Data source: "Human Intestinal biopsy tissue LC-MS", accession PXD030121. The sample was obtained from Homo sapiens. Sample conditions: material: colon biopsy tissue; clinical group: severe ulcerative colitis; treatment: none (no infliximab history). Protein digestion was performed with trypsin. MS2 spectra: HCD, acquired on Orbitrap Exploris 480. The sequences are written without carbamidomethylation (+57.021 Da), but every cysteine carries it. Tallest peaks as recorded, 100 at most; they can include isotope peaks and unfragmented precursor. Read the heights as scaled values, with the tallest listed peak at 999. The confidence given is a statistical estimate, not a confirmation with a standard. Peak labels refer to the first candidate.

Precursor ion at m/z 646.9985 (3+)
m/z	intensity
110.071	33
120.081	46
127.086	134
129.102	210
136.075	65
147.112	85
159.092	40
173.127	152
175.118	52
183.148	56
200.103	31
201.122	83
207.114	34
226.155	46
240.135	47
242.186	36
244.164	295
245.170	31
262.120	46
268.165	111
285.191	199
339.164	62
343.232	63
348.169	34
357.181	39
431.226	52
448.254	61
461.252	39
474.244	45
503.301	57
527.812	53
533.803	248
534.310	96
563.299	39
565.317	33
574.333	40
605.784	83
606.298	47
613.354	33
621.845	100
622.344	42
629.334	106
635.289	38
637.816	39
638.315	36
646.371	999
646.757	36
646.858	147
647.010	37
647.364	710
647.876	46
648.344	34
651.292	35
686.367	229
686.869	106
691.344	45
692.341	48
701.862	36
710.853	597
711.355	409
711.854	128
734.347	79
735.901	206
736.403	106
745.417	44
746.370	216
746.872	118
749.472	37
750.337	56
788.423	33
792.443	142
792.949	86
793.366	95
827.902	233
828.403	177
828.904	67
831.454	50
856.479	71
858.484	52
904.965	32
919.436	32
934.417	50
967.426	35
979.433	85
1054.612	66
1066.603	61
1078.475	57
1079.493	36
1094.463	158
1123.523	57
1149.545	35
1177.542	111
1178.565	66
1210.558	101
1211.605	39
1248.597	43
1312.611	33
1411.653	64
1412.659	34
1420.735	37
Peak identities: 147.11 y1 +K, 244.16 y2 +P, 343.23 y3 +V, 686.37 y6 +EVD, 1123.52 y11, 1210.56 y12 +S, 605.78 y12++, 710.85 y14++ +PI, 746.37 y15++ +A, 827.90 y16++ +Y, 285.19 b2 +IK[+43.0058], 448.25 b3 +Y, 129.10 y1-H2O, 226.16 y2-H2O, 268.17 b2-NH3, 431.23 b3-NH3, 110.07 H immonium, 136.08 Y immonium, 245.17 y2 isotope, 711.36 y14++ isotope, 711.85 y14++ 2nd isotope, 746.87 y15++ isotope, 828.40 y16++ isotope, 828.90 y16++ 2nd isotope
Top hit: IK[+43.0058]YAPISGGDHAEVDVPK (confidence 90%)
PTMs: carbamylation on K2 | Elemental formula: C86H135N23O28 | Precursor mass error: -5.7 ppm | Protein match: Tenascin (TNC, P24821) | Position in protein: 925-942 | Residues whose order the peaks leave open: I1-K2, P5-I6, G8-A12, E13-D15